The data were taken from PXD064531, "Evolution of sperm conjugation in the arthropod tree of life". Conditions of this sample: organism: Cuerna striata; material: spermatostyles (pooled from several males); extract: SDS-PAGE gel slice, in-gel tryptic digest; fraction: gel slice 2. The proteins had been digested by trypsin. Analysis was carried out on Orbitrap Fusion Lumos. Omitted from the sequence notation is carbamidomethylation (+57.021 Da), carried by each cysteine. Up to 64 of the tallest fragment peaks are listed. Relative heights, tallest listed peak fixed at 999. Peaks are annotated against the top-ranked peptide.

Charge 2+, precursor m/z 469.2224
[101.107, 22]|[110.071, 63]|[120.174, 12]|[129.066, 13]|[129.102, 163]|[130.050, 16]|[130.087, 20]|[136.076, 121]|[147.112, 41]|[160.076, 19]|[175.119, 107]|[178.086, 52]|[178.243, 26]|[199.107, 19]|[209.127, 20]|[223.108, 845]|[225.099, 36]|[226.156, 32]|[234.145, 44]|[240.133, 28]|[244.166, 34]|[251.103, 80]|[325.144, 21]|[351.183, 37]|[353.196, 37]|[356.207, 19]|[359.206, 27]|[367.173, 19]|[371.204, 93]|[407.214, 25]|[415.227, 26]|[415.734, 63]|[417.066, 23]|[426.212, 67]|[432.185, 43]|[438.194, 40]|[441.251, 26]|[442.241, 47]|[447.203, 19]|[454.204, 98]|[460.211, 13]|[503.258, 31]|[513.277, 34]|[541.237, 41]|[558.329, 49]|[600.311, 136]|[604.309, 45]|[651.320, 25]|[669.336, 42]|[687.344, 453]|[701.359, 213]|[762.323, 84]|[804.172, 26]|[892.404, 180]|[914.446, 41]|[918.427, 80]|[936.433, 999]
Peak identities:
y1 +K: 147.11
y2 +S: 234.15
y3 +H: 371.20
y4 +A: 442.24
y5 +A: 513.28
y6 +S: 600.31
y7 +S: 687.34
b2 +SY: 251.10
y1-H2O: 129.10
y1-NH3: 130.09
y3-H2O: 353.20
y7-H2O: 669.34
a2: 223.11
internal HS: 225.10
internal SAAH: 367.17
imm. K: 101.11
imm. H: 110.07
imm. Y: 136.08
Top hit: SYSSAAHSK
Estimated probability: 0.99